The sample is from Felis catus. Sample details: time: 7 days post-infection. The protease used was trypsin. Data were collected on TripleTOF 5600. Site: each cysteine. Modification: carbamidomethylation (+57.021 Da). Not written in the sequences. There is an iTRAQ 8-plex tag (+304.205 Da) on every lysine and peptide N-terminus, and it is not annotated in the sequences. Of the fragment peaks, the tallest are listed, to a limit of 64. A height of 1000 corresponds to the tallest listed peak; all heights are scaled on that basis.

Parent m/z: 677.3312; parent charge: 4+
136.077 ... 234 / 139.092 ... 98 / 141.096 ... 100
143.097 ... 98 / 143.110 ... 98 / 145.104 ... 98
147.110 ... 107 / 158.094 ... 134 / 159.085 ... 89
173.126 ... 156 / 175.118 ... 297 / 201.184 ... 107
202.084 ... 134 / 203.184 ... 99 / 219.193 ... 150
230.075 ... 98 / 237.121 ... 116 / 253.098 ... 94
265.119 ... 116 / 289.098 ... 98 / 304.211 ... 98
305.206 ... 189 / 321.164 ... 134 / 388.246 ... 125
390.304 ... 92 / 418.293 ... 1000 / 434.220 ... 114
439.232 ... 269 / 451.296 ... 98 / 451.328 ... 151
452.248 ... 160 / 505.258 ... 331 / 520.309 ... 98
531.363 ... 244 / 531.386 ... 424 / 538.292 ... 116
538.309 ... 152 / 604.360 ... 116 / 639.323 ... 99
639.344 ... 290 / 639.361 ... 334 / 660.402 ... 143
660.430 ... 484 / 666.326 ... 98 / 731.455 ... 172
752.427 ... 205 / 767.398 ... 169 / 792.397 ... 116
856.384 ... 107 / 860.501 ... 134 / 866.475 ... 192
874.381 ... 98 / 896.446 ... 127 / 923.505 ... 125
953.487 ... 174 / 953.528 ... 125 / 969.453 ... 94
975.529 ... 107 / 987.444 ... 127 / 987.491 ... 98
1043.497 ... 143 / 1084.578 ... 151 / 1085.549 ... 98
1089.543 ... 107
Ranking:
#1 LIEAEDNMNCQMSNITVTYR - almost certain, 99%
Chemical formula: C105[13C]7H184N31[15N]O39S3 | Calculated mass: 2705.2766 Da | Mass error: +7.1 ppm | Share of listed intensity explained: 45% | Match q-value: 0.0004 | From protein: Small nuclear ribonucleoprotein Sm D3 (SNRPD3, A0ABI7Z3C8) | Organism: Felis catus | Neutral mass: 2705.296 Da
Peak identities: y1 175.12, y3 439.23, y4 538.29, y5 639.34, y6 752.43, y7 866.48, y8 953.49, b1 418.29, b2 531.39, b3 660.43, b4 731.46, b5 860.50, b6 975.53, y1-NH3 158.09, a1 390.30, int(DN) 230.08, int(TY-CO) 237.12, int(TY) 265.12, int(CQ) 289.10, imm. Y 136.08